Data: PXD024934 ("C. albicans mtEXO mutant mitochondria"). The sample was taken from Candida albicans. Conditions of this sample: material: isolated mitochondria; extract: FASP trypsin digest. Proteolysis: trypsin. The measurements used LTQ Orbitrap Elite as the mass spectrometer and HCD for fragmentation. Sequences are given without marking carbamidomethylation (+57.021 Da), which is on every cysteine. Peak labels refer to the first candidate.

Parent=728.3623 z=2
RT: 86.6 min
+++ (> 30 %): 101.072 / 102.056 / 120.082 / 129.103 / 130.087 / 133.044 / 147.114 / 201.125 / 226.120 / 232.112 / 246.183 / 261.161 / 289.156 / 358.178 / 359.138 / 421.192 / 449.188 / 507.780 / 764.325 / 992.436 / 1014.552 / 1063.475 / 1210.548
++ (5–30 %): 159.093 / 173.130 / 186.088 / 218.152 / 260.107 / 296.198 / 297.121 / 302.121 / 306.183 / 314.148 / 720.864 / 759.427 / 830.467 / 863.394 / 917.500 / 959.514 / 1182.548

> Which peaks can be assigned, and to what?
120.082,Imm-F
147.114,y1
129.103,y1-H2O
130.087,y1-NH3
1063.475,b9
764.325,b6
246.183,y2
992.436,b8
102.056,Imm-E
1210.548,b10
863.394,b7
1182.548,a10

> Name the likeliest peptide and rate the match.
  RYDVDDVEAFVK (0.99)

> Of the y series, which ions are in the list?
y1 and y2.

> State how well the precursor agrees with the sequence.
Calculated m/z 728.3594 implies an error of +4.0 ppm.

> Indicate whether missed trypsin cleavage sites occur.
The sequence shows 1: after R1.

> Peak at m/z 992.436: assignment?
m/z 992.436 = b8; the first 8 residues (RYDVDDVE), charge 1+.